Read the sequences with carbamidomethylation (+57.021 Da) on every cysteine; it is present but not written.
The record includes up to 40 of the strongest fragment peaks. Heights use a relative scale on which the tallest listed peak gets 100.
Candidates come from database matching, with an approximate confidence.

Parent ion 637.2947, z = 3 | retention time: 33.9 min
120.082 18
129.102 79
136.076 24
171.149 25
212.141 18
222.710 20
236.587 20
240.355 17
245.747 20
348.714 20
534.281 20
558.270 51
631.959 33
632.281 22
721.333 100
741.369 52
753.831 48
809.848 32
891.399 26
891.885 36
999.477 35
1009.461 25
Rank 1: KFQYGNYCKYYGYR (prob. 90%)
Modified residues: only the fixed ones; Precursor mass error: +0.3 ppm; Bonds covered: 5 of 13; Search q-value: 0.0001; Measured neutral mass: 1908.862 Da
Ions assigned: 558.270 (y4) | 721.333 (y5) | 1009.461 (y7) | 753.831 (y11++) | 891.399 (y13++) | 120.082 (immonium F) | 136.076 (immonium Y)

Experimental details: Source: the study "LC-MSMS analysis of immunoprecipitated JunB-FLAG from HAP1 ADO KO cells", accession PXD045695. Sample from Homo sapiens. Digestion was done with trypsin. MS2 spectra: HCD, acquired on Orbitrap Eclipse.